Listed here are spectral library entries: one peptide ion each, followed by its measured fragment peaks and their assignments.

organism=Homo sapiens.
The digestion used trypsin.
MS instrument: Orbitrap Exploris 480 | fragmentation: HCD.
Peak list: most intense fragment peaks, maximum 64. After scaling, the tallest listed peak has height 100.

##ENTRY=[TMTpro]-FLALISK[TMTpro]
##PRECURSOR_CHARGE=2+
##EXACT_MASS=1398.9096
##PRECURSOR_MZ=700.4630
# m/z (Th)  abundance [%]  ion
110.071  43
120.081  43  immonium F
136.076  69
151.095  9
159.091  17
169.097  8
173.150  20
175.119  18
181.097  8
185.128  7
213.087  7
230.170  100
248.194  13
304.230  8
305.214  89  cleaved tag
348.701  9
357.706  8
384.693  8
388.288  21
390.304  19
404.283  15
418.299  52
424.288  28  a1
451.320  81  y1
452.283  60  b1
461.303  10
489.336  36
537.373  7  a2
538.353  47  y2
550.389  9
562.352  7
565.366  39  b2
566.326  18
576.367  8
580.363  21
608.407  8  a3
630.296  9
636.404  73  b3
651.437  31  y3
665.394  31
666.378  8
675.384  9
679.433  8
721.491  7  a4
734.436  11
749.488  65  b4
762.432  21
764.521  15  y4
778.479  14
833.443  8
835.556  14  y5
862.573  16  b5
902.445  12
936.502  9
938.508  16
948.641  8  y6
971.531  8
1177.624  9
1178.628  11
1179.632  28
1180.633  32
1242.795  14
1243.795  22
1244.800  25
Posterior probability: 0.99

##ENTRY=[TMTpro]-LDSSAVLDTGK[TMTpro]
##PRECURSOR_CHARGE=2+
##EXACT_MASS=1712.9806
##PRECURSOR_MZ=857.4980
# m/z (Th)  abundance [%]  ion
110.071  25
112.051  15
112.087  20
115.087  10
120.081  9
136.062  13
136.076  21
138.055  17
152.057  16
158.092  16
173.150  17
175.119  90
201.105  74
215.114  10
223.107  22
229.100  43
229.118  10
230.170  100
231.061  16
245.077  12
248.193  9
251.103  20
274.187  21
305.214  70  cleaved tag
323.225  12
342.184  10
344.145  13
346.154  11
363.181  62
376.252  15
388.288  20
390.303  18  a1
404.283  12
418.298  33  b1
451.320  47  y1
457.211  9
478.207  9
495.173  18
508.342  21  y2
533.325  53  b2
591.343  18  y9 2+
609.388  50  y3
620.355  17  b3
650.291  19
707.389  28  b4
724.416  21  y4
778.426  49  b5
813.356  39
837.500  25  y5
877.494  35  b6
936.566  9  y6
942.396  30
990.581  16  b7
1013.434  33
1105.608  24  b8
1122.562  9
1142.479  17
1257.502  15
1372.527  19
1555.771  10
1556.750  19
1557.739  21
1558.869  25
1559.893  23
Posterior probability: 0.99

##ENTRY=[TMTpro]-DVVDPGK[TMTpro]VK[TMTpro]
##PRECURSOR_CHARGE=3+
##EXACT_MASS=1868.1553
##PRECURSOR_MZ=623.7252
# m/z (Th)  abundance [%]  ion
173.149  9
175.119  4
230.170  53
265.126  3
266.122  3
305.214  18  cleaved tag
388.288  9
420.241  50  b1
451.319  32  y1
491.314  7  a2
519.309  24  b2
531.334  5
532.333  5
548.373  5
550.388  17  y2
567.308  4
568.886  67  y5 2+
578.286  3
587.383  13  int. PGK[TMTpro]
590.383  3  a3
618.378  19  b3
626.400  4  y6 2+
658.456  4
660.392  5  b7 2+
678.439  3
686.452  11  int. PGK[TMTpro]V
704.462  3
709.927  3  b8 2+
733.405  100  b4
752.483  6
820.502  4
822.513  5
824.516  6
826.528  12
827.516  3
828.522  12
832.556  8
856.519  9
857.022  13
857.525  28
884.594  4
907.601  12
951.617  3
963.624  3
964.623  8
979.637  28
980.641  38
981.646  71
982.646  79
1010.641  4
1039.711  3  y4
1093.603  5
1096.674  5
1136.764  16  y5
1164.664  5
1251.789  3  y6
1263.728  4
1264.730  4
1484.877  3
1542.902  4
1554.907  6
1556.914  8
1558.927  17
1560.925  17
Posterior probability: 0.99

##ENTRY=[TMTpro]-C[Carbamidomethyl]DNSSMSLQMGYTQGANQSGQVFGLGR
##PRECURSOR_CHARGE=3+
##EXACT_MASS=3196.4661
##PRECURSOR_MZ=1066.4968
# m/z (Th)  abundance [%]  ion
136.076  69  immonium Y
158.092  16  y1-NH3
173.128  23  int. SL-CO
175.119  33  y1
186.087  13  int. QG
193.097  13
201.069  13
201.123  21  int. SL
215.114  20  y2-NH3
230.114  21  int. TQ
230.170  16
232.140  100  y2
242.150  16  int. LQ
243.109  15  int. NQ
287.135  14  int. TQG
288.101  18
304.130  13
345.225  14  y3
347.661  12
382.172  19
391.177  17
402.246  94  y4
416.683  21
425.688  29
465.245  22  b1
491.209  14
526.212  16
534.724  28
543.730  20
549.315  99  y5
580.272  42  b2
591.267  13
626.346  14
648.383  43  y6
694.315  46  b3
763.338  14  b4-H2O
776.442  13  y7
781.347  52  b4
833.463  52  y8
840.382  13  a5
850.368  53  b5-H2O
868.378  86  b5
920.495  70  y9
971.424  18  a6
981.410  20  b6-H2O
999.420  65  b6
1031.531  14  y10-NH3
1048.554  33  y10
1058.455  12  a7
1068.442  84  b7-H2O
1086.452  85  b7
1162.597  61  y11
1171.542  14  a8
1181.525  30  b8-H2O
1199.535  44  b8
1216.559  14
1233.635  30  y12
1273.632  15  y13-NH3
1290.656  97  y13
1327.595  53  b9
1401.691  19  y14-NH3
1418.714  33  y14
1519.762  36  y15
1739.849  24  y17
Posterior probability: 0.99

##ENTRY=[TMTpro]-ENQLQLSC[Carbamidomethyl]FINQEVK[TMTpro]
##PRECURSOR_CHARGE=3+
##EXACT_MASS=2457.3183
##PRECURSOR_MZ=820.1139
# m/z (Th)  abundance [%]  ion
110.071  6
120.081  48  immonium F
136.076  7
175.119  8
226.082  9
230.170  23
233.165  7
242.150  16  int. QL
243.109  14  int. NQ
248.070  10  int. SC[Carbamidomethyl]
274.653  6
280.111  13  int. C[Carbamidomethyl]F-CO
283.167  15
304.129  6
305.214  14  cleaved tag
308.106  7  int. C[Carbamidomethyl]F
311.171  7
338.683  29
343.143  5
372.151  10  int. NQE
372.714  12
386.712  6
388.288  7
395.138  8  int. SC[Carbamidomethyl]F
395.225  36
403.739  5
434.257  17  b1
450.316  5
451.320  86  y1
459.254  28
489.236  16
515.796  19
548.300  14  b2
550.388  56  y2
602.284  17
648.364  7  a3
651.817  9
661.420  8  y3-H2O
675.356  6
676.358  100  b3
679.431  31  y3
686.329  11
695.334  7
761.448  9  a4
776.364  14
789.441  68  b4
806.470  6
807.489  11  y4
868.397  8
886.495  5
889.505  7  a5
904.507  10  y5-NH3
916.498  5
917.501  67  b5
921.531  19  y5
977.464  14
987.548  13
1030.585  21  b6
1034.615  6  y6
1063.496  5
1099.609  9  b7-H2O
1117.617  10  b7
1186.641  8
1277.648  5  b8
Posterior probability: 0.99

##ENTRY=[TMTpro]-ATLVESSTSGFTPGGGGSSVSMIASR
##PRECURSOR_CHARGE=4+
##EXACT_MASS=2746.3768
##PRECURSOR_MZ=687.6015
# m/z (Th)  abundance [%]  ion
110.071  6
120.081  37  immonium F
136.076  7
143.081  6
155.081  13  int. PG
157.061  4
158.092  5  y1-NH3
159.113  7
171.076  12
175.119  21  y1
177.102  6
181.061  7
199.071  7
212.103  12  int. PGG
219.080  5  int. SM
228.098  5
229.118  9  int. VE
230.114  7
230.170  6
240.098  5
245.124  5  y2-NH3
249.123  6  int. FT
262.151  8  y2
269.124  8  int. PGGG
305.215  6  cleaved tag
306.145  5  int. GFT
316.162  4  y3-NH3
326.146  7  int. PGGGG
333.188  19  y3
345.229  15
376.252  11  b1
409.751  11
413.178  6  int. PGGGGS
433.273  4
446.272  20  y4
451.320  6
453.267  5
459.289  8  b2-H2O
464.189  4
477.299  34  b2
482.199  5
562.388  7  a3
572.373  9  b3-H2O
577.312  16  y5
589.379  6
590.383  100  b3
601.323  4
622.806  5  y14-H2O 2+
631.811  15  y14 2+
661.459  5  a4
664.345  65  y6
689.452  67  b4
763.413  15  y7
818.494  30  b5
850.445  16  y8
887.514  7  b6-H2O
905.526  13  b6
937.477  8  y9
974.548  6  b7-H2O
994.498  8  y10
1051.522  7  y11
1108.541  12  y12
1165.563  26  y13
1262.616  26  y14
Posterior probability: 0.99